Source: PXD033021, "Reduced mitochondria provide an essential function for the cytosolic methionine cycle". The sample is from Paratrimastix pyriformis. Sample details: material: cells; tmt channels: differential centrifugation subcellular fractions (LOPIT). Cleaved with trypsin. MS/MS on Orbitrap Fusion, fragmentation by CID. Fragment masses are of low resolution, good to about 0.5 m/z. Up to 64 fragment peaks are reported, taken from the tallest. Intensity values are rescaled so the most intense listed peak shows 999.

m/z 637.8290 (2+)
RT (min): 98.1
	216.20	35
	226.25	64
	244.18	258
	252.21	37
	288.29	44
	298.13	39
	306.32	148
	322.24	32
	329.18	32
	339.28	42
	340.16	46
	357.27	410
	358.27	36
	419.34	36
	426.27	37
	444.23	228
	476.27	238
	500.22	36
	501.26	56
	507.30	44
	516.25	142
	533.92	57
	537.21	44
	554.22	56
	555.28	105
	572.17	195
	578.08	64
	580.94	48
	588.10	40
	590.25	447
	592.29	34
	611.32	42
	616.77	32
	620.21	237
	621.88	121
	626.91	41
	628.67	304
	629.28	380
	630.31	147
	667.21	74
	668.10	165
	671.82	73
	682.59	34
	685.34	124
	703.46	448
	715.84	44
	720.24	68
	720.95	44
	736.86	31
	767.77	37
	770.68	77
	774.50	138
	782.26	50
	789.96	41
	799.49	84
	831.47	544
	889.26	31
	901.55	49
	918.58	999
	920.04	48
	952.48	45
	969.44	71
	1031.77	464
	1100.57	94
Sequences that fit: {"NELSGALNGLMR": "99%"}
Modified residues: none
Chemical formula: C52H91N17O18S
Calculated mass: 1273.6449 Da
Explained intensity: 72%
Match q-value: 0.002
Protein's organism: Paratrimastix pyriformis
Stretches of unproven order: none
Fragment ions: 216.20 a2, 226.25 b2-H2O, 244.18 b2, 288.29 y2-H2O, 306.32 y2, 329.18 a3, 339.28 b3-H2O, 340.16 b3-NH3, 357.27 b3, 358.27 b3 iso1, 419.34 y3, 426.27 b4-H2O, 444.23 b4, 476.27 y4, 501.26 b5, 516.25 y10^2+, 554.22 b6-H2O, 555.28 b6-NH3, 580.94 y11^2+, 590.25 y5, 629.28 precursor-H2O^2+, 685.34 b7, 703.46 y6, 774.50 y7, 799.49 b8, 831.47 y8, 901.55 y9-NH3, 918.58 y9, 952.48 b10-NH3, 969.44 b10, 1031.77 y10, 1100.57 b11